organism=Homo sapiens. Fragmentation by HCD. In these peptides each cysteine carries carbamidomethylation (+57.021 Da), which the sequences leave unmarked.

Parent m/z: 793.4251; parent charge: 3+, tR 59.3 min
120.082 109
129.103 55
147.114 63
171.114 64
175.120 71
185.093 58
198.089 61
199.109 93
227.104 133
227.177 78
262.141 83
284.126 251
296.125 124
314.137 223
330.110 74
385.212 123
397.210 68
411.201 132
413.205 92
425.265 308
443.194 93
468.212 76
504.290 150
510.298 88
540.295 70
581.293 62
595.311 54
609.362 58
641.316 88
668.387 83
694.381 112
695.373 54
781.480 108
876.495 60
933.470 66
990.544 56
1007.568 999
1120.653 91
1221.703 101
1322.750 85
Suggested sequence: GSAPTDVLDSLTTIPELKDHLR (fairly high, 90%)
Mods: none | Chemical formula: C103H172N28O36 | Theoretical neutral mass: 2377.2489 Da | Precursor mass error: +1.9 ppm | Source protein: Fermitin family homolog 3 (FERMT3, Q86UX7)
Interpreted peaks:
120.082 109 ?
129.103 55 ?
147.114 63 ?
171.114 64 internal PT-28
175.120 71 y1
185.093 58 ?
198.089 61 b3-18
199.109 93 internal PT
227.104 133 internal PE
227.177 78 ?
262.141 83 ?
284.126 251 ?
296.125 124 internal PTD-18
314.137 223 internal PTD
330.110 74 ?
385.212 123 ?
397.210 68 ?
411.201 132 ?
413.205 92 internal PTDV
425.265 308 y3
443.194 93 ?
468.212 76 ?
504.290 150 y8^2
510.298 88 ?
540.295 70 y4
581.293 62 ?
595.311 54 ?
609.362 58 ?
641.316 88 internal PTDVLD
668.387 83 y5
694.381 112 ?
695.373 54 ?
781.480 108 ?
876.495 60 ?
933.470 66 ?
990.544 56 y8-17
1007.568 999 y8
1120.653 91 y9
1221.703 101 y10
1322.750 85 y11